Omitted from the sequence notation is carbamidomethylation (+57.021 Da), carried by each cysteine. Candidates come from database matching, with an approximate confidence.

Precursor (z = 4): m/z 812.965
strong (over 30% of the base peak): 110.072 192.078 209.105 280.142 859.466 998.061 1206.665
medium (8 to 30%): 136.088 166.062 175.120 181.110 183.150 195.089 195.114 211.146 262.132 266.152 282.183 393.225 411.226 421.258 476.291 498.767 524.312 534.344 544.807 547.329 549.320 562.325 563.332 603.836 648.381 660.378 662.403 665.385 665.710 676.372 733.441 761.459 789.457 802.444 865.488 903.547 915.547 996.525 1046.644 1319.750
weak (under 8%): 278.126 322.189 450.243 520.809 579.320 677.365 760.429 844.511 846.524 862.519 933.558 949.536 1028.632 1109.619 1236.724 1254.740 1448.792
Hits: {"AHALGLVALGHTLPPAPLAELPLHGHMIVFR": 0.99}
Chemical formula: C152H242N42O35S; Intensity explained: 80%; Cleavages seen: 24 of 30; From protein: Neuronal PAS domain-containing protein 1 (NPAS1, Q99742); Protein positions: 278-308; Measured neutral mass: 3247.831 Da; Stretches of unproven order: A1-H2, G5-L6, T12-L13, P15-A16, P17-A19
Peak assignments:
110.072  imm. H
175.120  y(1)
181.110  a(2)
183.150  int. LP-28
195.089  int. GH
195.114  int. PP
209.105  b(2)
211.146  int. LP
262.132  b(3)-18
266.152  int. PPA
280.142  b(3)
282.183  int. APL
322.189  y(2)
393.225  b(4)
411.226  int. PLAE
421.258  y(3)
476.291  int. PPAPL
498.767  y(8)^2
520.809  b(11)^2
524.312  int. PLAEL
534.344  y(4)
547.329  int. PPAPLA
562.325  b(12)-18^2
563.332  b(6)
579.320  int. PAPLAE
603.836  y(10)^2
660.378  y(11)^2
662.403  b(7)
665.385  y(5)
665.710  y(18)^3
733.441  b(8)
802.444  y(6)
846.524  b(9)
859.466  y(7)
865.488  y(15)^2
903.547  b(10)
949.536  y(17)^2
996.525  y(8)
998.061  y(18)^2
1109.619  y(9)
1206.665  y(10)
1236.724  b(13)-18
1254.740  b(13)
1319.750  y(11)
1448.792  y(12)

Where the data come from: The sample derives from Homo sapiens. The protease used was trypsin. Dissociation method: HCD.